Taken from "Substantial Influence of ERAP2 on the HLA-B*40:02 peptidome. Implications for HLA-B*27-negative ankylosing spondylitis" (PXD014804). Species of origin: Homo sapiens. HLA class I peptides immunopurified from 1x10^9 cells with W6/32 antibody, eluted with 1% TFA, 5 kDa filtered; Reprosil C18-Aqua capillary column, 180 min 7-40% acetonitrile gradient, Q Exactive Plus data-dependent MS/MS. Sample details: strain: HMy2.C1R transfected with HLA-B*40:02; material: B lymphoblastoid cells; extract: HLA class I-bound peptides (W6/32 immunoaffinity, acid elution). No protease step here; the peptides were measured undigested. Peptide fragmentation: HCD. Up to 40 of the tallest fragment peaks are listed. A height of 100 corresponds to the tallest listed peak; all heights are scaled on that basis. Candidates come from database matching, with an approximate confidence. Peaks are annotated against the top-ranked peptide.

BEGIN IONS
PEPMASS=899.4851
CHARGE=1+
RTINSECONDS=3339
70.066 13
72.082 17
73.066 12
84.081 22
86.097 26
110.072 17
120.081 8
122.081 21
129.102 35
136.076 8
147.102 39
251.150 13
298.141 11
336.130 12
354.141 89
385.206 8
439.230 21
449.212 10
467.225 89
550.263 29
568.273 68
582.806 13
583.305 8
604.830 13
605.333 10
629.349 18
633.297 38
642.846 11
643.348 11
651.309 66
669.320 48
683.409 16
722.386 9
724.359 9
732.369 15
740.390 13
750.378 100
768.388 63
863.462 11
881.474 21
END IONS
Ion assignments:
mz,ion
683.409,y6
354.141,b3
467.225,b4
568.273,b5
669.320,b6
768.388,b7
449.212,b4-H2O
550.263,b5-H2O
651.309,b6-H2O
750.378,b7-H2O
439.230,a4
740.390,a7
881.474,precursor-H2O
251.150,int HL
72.082,Imm-V
86.097,Imm-L/I
110.072,Imm-H
Rank 1: TDHLTTVL (0.99)
Modified residues: none
Chemical formula: C39H66N10O14
Monoisotopic mass: 898.4760 Da
Precursor mass error: +2.0 ppm
Matched intensity: 67%
Bonds covered: 6 of 7
Stretches of unproven order: T1-D2